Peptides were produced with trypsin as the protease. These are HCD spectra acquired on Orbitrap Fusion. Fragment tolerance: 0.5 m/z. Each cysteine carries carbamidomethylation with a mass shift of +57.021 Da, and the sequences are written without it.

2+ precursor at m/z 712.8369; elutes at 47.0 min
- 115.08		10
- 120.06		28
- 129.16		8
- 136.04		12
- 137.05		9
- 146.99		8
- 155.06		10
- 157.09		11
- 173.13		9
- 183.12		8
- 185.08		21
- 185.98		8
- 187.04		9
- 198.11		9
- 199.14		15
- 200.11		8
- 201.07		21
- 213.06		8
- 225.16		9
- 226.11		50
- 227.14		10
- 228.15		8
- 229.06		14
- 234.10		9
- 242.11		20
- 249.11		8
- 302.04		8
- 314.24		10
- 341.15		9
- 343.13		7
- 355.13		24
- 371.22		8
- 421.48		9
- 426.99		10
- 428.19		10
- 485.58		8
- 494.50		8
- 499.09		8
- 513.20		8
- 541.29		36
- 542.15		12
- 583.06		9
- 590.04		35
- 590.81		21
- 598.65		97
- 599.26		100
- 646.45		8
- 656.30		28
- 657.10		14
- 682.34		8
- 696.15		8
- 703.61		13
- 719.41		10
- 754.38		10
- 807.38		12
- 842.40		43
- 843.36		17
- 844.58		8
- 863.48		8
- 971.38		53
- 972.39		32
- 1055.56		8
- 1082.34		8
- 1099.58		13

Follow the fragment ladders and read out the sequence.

The precursor has m/z 712.8369 and charge 2+, which gives a neutral mass of 1423.659 Da.

y ions: C-terminus first, starting mass water plus a proton (19.018):
y? 185.08: +166.06 = a gap (residues unknown)
y? 314.24: +129.16 = E
y? 428.19: +113.95 = N
y? 541.29: +113.10 = L/I
y? 656.30: +115.01 = D
y? 842.40: +186.10 = W
y? 971.38: +128.98 = E
y? 1099.58: +128.20 = K/Q
Gap between the last y ion and the whole peptide (MH+): 325.09 = a gap (residues unknown)

Sequence with mass gaps: <325.09>(K/Q)EWDLNE<166.06>. L stands for leucine or isoleucine, which have the same mass.

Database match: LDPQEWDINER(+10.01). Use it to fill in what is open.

The gap of 325.09 is LDP, calculated 325.164.
The gap of 166.06 is R(+10.01), calculated 166.109.
Peptide mass: 1423.661 Da (calculated).

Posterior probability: 0.99
Peak labels: 185.08 -> y1, 201.07 -> a2, 229.06 -> b2, 314.24 -> y2, 428.19 -> y3, 541.29 -> y4, 542.15 -> y4 isotope, 599.26 -> y9 2+, 656.30 -> y5, 842.40 -> y6, 843.36 -> y6 isotope, 971.38 -> y7, 972.39 -> y7 isotope, 1099.58 -> y8